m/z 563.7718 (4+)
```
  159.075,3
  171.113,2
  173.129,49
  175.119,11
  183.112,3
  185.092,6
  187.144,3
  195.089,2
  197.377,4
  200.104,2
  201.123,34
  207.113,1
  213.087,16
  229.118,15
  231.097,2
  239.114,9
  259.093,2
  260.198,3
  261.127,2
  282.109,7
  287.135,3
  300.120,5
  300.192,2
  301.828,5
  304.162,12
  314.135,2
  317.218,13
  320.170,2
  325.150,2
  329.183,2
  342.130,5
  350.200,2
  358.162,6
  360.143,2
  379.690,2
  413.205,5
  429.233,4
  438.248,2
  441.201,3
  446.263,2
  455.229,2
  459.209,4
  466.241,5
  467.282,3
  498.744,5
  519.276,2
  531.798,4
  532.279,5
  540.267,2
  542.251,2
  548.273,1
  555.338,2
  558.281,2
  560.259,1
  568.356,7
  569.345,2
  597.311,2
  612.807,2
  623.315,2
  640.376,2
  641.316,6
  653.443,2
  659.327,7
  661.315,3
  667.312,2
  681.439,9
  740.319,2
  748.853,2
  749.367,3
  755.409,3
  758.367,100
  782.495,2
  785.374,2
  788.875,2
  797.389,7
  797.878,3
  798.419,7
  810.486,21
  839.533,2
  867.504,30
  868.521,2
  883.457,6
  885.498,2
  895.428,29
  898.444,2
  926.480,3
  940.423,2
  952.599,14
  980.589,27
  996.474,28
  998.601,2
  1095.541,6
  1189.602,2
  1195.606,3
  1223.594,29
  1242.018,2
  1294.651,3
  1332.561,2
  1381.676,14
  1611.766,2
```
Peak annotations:
y1: 175.119
y2: 304.162
y4: 532.279
y5: 661.315
y6: 758.367
y6 2+: 379.690
y7: 895.428
y8: 996.474
y8 2+: 498.744
y9: 1095.541
y9 2+: 548.273
y11: 1223.594
y12: 1294.651
y13: 1381.676
y14 2+: 748.853
y15 2+: 797.389
b2: 201.123
b3: 300.192
b4: 429.233
b5: 558.281
b6: 659.327
y2-NH3: 287.135
y15-NH3 2+: 788.875
b2-H2O: 183.112
b5-H2O: 540.267
b6-H2O: 641.316
b9-H2O: 940.423
a2: 173.129
internal SA: 159.075
internal AV: 171.113
internal PD-CO: 185.092
internal AGA: 200.104
internal PD: 213.087
internal VE: 229.118
internal ET: 231.097
internal TH: 239.114
internal EE: 259.093
internal PDS-H2O: 282.109
internal PDS: 300.120
internal TPD: 314.135
internal GAVT: 329.183
internal EET-H2O: 342.130
internal VEE: 358.162
internal EET: 360.143
internal VEET: 459.209
Ranking: {"TVVEETPDSAGAVTHPEVEER": 0.99}
PTMs: none; Molecular formula: C94H150N26O38; Calculated monoisotopic mass: 2251.0604 Da; Bond coverage: 17 of 20; Taxon: Sordaria macrospora; Observed mass: 2251.058 Da

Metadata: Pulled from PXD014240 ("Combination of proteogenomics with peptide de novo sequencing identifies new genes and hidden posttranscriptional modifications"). The analysed material came from Sordaria macrospora. Experimental condition: strain: R19027 (wild type); genotype: wild type; genome: PRJNA391581; material: mycelium; time: 7 days; medium: BMM liquid medium; method: trypsin digestion, pH 8. Digested with trypsin.